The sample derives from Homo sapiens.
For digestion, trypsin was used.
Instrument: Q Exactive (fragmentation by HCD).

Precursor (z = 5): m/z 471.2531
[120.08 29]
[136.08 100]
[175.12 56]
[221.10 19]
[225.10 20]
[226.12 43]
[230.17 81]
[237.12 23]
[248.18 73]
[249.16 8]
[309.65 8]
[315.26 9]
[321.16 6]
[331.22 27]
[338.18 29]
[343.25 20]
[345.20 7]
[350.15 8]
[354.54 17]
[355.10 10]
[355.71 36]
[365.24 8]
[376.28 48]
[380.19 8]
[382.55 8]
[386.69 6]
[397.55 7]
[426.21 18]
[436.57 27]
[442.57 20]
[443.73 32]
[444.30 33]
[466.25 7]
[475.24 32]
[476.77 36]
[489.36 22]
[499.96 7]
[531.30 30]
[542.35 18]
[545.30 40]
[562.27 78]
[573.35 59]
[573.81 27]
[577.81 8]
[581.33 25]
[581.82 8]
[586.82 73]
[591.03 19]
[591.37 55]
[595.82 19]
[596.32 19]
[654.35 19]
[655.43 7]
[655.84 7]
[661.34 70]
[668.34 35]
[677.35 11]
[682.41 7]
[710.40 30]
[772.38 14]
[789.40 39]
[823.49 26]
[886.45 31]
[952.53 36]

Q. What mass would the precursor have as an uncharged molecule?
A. Neutral mass = 5 × (m/z − 1.00728) = 2351.229 Da.

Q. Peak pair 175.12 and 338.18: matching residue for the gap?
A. The interval measures 163.06 and matches tyrosine (Y), residue mass 163.06.

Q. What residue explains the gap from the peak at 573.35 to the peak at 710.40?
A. Observed difference: 137.05. Matching residue: histidine (H). Residue mass: 137.06.

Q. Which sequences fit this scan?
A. (tmt)-TLEHLEHTYLPQVSHYR - confident

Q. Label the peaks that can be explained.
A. y1 = 175.12 | y2 = 338.18 | y3 = 475.24 | y4 = 562.27 | y5 = 661.34 | y6 = 789.40 | y7 = 886.45 | y7++ = 443.73 | b1 = 331.22 | b2 = 444.30 | b3 = 573.35 | b4 = 710.40 | b4++ = 355.71 | b5 = 823.49 | b6 = 952.53 | b6++ = 476.77 | b7++ = 545.30 | b8++ = 595.82 | b8+++ = 397.55 | b9++ = 677.35 | y2-NH3 = 321.16 | y6-NH3++ = 386.69 | b8-H2O++ = 586.82 | b9-H2O++ = 668.34 | a4 = 682.41 | int(SH) = 225.10 | int(PQ) = 226.12 | int(LEH) = 380.19 | imm. Y = 136.08 | cleaved tag = 230.17 | b8++ iso1 = 596.32